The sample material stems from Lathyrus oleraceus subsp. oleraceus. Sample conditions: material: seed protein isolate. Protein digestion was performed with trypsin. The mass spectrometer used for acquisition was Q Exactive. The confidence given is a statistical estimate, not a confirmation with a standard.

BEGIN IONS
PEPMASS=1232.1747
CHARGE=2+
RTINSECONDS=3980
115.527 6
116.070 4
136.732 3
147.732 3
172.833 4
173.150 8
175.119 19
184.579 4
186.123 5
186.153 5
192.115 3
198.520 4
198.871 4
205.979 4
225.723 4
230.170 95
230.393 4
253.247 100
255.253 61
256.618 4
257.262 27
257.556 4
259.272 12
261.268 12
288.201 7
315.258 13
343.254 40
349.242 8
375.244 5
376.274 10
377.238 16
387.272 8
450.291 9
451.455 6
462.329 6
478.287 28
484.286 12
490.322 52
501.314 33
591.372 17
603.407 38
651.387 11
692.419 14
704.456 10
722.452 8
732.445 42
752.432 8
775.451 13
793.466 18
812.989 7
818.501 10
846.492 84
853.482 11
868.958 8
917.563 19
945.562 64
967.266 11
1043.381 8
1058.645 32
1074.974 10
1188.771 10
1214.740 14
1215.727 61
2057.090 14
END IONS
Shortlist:
* (+229.16)-FTLTTYSPNGVSITTSSTK(+229.16)	very likely
Molecular formula: C104[13C]8H181N23[15N]2O36
Monoisotopic mass: 2462.3310 Da
Precursor mass error: +1.6 ppm
Share of listed intensity explained: 22%
Backbone bonds with an ion: 9 of 18
Protein: Mitochondrial porin (KIW84_011940, A0A9D5BGC6)
Order not fixed by the main ion series: Y6-I13, S16-T18
Peak identities:
y(1) +K(+229.16): 376.274
y(4) +SST: 651.387
y(5) +T: 752.432
y(6) +T: 853.482
b(1) +(+229.16)-F: 377.238
b(2) +T: 478.287
b(3) +L: 591.372
b(4) +T: 692.419
b(5) +T: 793.466
b(5)-H2O: 775.451
a(1): 349.242
a(2): 450.291
cleaved tag: 230.170